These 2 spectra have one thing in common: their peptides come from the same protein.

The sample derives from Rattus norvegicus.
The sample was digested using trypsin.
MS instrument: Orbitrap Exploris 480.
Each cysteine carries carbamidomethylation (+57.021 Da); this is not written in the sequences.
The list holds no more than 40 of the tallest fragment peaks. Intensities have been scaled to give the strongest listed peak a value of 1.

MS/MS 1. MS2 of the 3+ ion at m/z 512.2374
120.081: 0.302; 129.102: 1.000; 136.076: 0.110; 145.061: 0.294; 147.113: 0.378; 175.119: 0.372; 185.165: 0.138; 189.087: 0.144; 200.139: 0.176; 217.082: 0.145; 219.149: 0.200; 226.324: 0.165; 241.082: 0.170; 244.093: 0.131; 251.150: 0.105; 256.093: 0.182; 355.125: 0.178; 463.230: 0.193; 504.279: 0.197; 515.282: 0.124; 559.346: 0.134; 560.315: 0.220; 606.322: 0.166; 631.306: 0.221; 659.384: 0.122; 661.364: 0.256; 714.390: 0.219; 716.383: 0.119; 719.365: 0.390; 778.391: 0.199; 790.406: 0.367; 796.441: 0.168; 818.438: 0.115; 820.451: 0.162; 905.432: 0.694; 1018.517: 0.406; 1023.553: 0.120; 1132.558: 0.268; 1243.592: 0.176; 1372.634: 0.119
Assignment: GSEENLDETREQK
Reliability: high
Fragment matches: 129.102 is y1-H2O | 145.061 is b2 | 147.113 is y1 | 256.093 is b3-H2O | 560.315 is y4 | 631.306 is y10 2+ | 661.364 is y5 | 790.406 is y6 | 905.432 is y7 | 1018.517 is y8 | 1132.558 is y9 | 1243.592 is y10-H2O | 1372.634 is y11-H2O
Another precursor seems to contribute: HKHIAEVSQEVTR (3+), giving 175.119 is y1 | 504.279 is y4 | 716.383 is b6 | 719.365 is y6 | 818.438 is y7

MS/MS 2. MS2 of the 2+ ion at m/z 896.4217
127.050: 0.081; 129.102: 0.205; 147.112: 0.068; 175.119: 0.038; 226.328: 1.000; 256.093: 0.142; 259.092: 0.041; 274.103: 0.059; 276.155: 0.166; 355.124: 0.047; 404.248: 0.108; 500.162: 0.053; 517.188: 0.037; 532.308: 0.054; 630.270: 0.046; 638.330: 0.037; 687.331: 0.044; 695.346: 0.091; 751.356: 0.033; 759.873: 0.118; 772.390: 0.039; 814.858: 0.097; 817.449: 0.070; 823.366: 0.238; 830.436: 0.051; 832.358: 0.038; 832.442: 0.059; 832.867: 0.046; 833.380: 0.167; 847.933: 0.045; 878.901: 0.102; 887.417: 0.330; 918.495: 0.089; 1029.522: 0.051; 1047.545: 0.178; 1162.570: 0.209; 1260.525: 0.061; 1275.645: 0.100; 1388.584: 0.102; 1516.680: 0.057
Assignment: GSEENLDETREQKEK
Reliability: high
Fragment matches: 127.050 is b2-H2O | 129.102 is y1-H2O | 147.112 is y1 | 256.093 is b3-H2O | 259.092 is EE internal | 274.103 is b3 | 276.155 is y2 | 404.248 is y3 | 500.162 is b5-NH3 | 517.188 is b5 | 532.308 is y4 | 630.270 is b6 | 638.330 is y10 2+ | 695.346 is y11 2+ | 751.356 is y12-NH3 2+ | 759.873 is y12 2+ | 814.858 is b14-NH3 2+ | 817.449 is y6 | 823.366 is b14 2+ | 887.417 is p-H2O 2+ | 918.495 is y7 | 1029.522 is y8-H2O | 1047.545 is y8 | 1162.570 is y9 | 1260.525 is b11 | 1275.645 is y10 | 1388.584 is b12 | 1516.680 is b13

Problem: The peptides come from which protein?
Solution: Alpha-adducin (Add1, Q63028).

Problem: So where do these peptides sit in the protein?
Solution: GSEENLDETREQK (585-597), GSEENLDETREQKEK (585-599).

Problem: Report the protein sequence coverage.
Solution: 15 of 735 residues; coverage 2%.